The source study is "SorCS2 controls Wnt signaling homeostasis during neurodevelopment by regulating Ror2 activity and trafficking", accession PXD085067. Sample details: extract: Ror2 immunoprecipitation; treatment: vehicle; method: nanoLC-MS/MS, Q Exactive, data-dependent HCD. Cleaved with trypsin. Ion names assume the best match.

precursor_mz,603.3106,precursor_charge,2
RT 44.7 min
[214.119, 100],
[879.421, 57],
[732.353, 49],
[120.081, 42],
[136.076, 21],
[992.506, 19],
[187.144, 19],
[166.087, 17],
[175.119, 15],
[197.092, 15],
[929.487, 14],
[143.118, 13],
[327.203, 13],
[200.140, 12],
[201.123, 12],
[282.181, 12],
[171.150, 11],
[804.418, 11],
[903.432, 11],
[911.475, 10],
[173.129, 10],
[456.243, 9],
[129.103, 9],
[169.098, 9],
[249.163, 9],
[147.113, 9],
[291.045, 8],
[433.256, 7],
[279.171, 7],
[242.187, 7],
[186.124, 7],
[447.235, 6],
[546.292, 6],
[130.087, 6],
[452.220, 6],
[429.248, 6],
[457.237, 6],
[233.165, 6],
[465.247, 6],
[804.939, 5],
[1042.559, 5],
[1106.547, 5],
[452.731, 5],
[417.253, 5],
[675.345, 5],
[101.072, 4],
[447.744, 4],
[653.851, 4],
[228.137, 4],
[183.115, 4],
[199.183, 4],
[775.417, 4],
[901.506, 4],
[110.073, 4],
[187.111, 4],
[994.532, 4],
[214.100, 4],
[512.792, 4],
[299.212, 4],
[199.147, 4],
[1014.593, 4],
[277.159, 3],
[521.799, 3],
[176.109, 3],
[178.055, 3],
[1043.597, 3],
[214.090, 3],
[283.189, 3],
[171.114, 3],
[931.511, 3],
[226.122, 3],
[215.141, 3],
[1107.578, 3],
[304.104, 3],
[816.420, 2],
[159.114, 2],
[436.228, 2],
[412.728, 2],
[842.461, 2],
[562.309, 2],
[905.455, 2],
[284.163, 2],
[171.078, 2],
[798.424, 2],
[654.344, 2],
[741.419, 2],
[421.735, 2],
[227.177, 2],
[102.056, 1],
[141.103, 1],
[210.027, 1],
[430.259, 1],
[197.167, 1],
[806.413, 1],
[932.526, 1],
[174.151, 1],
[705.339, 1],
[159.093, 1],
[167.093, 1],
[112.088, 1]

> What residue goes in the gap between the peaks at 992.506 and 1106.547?
gap=114.041; residue=asparagine (N); residue mass=114.043

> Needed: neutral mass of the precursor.
From (m/z − 1.00728) × 2 we get 1204.607 Da.

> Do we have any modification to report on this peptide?
No, none to report.

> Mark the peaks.
175.119 y1
546.292 y4
732.353 y6
879.421 y7
992.506 y8
1106.547 y9
214.119 b2
327.203 b3
197.092 b2-17
186.124 a2
102.056 immonium E
112.088 immonium R-17
120.081 immonium F

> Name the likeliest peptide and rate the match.
- VNIFGEELER, 99%

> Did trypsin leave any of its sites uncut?
No missed cleavages.